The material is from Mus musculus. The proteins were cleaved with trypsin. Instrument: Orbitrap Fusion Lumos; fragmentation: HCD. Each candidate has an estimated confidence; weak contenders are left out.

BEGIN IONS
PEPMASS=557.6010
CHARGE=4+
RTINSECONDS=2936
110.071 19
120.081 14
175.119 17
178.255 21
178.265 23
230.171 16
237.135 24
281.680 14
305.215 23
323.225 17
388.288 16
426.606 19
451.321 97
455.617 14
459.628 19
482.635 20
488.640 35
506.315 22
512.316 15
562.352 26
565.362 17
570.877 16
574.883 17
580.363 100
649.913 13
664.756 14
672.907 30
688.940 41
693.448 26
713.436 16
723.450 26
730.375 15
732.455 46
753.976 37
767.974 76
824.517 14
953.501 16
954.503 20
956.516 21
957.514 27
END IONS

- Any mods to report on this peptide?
  Yes: a TMTpro tag on K7 and a TMTpro tag on K14.

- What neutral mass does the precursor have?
  Evaluating 4 × (m/z − 1.00728) gives 2226.375 Da.

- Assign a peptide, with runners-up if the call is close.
  VHLRPLK[TMTpro]LDSALEK[TMTpro] - 0.99

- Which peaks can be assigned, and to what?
  110.07 = Imm-H; 237.14 = b2+; 281.68 = y2-H2O++; 305.22 = tag ion; 451.32 = y1+; 459.63 = b9+++; 488.64 = b10+++; 512.32 = b11+++; 562.35 = y2-H2O+; 574.88 = b7++; 580.36 = y2+; 688.94 = b9++; 693.45 = y3+; 723.45 = b10-H2O++; 732.46 = b10++; 767.97 = b11++; 824.52 = b12++

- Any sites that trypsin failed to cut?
  The missed-cleavage count is 1, with no cut after K7.

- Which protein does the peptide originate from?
  Mitochondrial inner membrane m-AAA protease component AFG3L2 (Afg3l2, Q8JZQ2), residues 488 to 501.